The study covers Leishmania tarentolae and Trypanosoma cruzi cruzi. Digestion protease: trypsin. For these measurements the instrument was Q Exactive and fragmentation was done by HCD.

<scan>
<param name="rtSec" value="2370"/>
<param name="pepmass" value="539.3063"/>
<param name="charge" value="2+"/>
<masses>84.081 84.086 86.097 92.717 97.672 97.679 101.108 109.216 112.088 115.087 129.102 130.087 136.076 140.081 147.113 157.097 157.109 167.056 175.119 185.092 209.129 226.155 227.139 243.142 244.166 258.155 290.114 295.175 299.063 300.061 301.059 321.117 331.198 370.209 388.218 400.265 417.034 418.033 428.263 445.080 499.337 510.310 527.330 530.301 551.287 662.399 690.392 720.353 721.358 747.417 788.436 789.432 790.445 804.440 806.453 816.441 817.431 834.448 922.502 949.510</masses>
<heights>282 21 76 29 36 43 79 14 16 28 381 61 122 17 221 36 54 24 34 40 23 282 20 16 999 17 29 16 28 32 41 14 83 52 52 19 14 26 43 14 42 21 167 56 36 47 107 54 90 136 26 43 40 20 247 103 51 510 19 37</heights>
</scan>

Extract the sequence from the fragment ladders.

The 2+ precursor ion, m/z 539.3063, has neutral mass 1076.598 Da.

The y ions, taken from the C-terminus, build up from water plus a proton (19.018):
y1 147.113: +128.095 = K
y2 244.166: +97.053 = P
y3 331.198: +87.032 = S
y4 388.218: +57.020 = G
y5 551.287: +163.069 = Y
MH+ exceeds the last y ion by 526.32, corresponding to an open gap

b-ion series, N-terminus onward, starting at 1.007 (a proton):
b2 258.155: +257.148 = a gap that could be E + K, or R + T
b4 428.263: +170.108 = a gap that could be A + V, or G + L/I
b5 527.330: +99.067 = V
b6 690.392: +163.062 = Y
b7 747.417: +57.025 = G
b8 834.448: +87.031 = S
Remaining mass between the last b ion and MH+ - H2O: 225.15 = a gap that could be K + P

Together the steps give [257.148][170.108]VYGSPK, with each open stretch written as its mass.

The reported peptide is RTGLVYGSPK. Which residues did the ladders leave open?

257.148 Da is RT, whose residues add up to 257.149.
170.108 Da is GL, whose residues add up to 170.106.
Whole peptide: calculated 1076.598 Da, measured 1076.598.

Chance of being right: 99%
Peaks accounted for: 244.166 (y2), 834.448 (b8), 129.102 (y1-H2O), 226.155 (y2-H2O), 84.081 (K-NH3 immonium), 806.453 (a8), 147.113 (y1), 527.330 (b5), 747.417 (b7), 136.076 (Y immonium), 690.392 (b6), 816.441 (b8-H2O), 331.198 (y3), 101.108 (K immonium), 86.097 (L/I immonium), 130.087 (y1-NH3), 530.301 (parent-H2O++), 370.209 (y4-H2O), 388.218 (y4), 662.399 (a6), 428.263 (b4), 499.337 (a5), 185.092 (internal SP), 157.097 (internal SP-CO), 551.287 (y5), 227.139 (y2-NH3), 400.265 (a4), 258.155 (b2), 112.088 (R-NH3 immonium)